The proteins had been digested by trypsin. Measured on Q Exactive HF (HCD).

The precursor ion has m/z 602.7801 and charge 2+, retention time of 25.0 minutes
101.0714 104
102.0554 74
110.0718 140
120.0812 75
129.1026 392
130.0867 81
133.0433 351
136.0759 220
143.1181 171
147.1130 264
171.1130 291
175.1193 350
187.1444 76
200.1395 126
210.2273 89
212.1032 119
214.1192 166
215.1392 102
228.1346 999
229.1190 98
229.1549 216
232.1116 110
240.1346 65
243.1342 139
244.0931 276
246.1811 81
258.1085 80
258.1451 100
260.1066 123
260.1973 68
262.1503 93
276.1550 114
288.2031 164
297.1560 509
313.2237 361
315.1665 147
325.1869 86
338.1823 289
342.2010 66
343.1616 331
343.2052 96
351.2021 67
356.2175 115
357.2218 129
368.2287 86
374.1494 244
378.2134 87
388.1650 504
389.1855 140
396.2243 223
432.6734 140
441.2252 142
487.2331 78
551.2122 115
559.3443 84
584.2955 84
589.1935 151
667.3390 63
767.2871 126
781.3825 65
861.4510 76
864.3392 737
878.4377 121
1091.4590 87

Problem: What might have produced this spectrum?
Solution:
  IGGLPSEC[Carbamidomethyl]DEK, 0.99

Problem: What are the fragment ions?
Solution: 102.06 = E immonium, 129.10 = y1-H2O, 130.09 = y1-NH3, 133.04 = C(cam) immonium, 143.12 = a2, 147.11 = y1, 171.11 = b2, 200.14 = a3, 228.13 = b3, 258.15 = y2-H2O, 276.16 = y2, 325.19 = int(GGLP), 432.67 = y7++, 551.21 = y4, 589.19 = int(PSEC[Carbamidomethyl]D), 767.29 = y6, 864.34 = y7, 1091.46 = y10

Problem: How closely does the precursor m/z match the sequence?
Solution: The computed m/z is 602.7794; the error is therefore +1.2 ppm.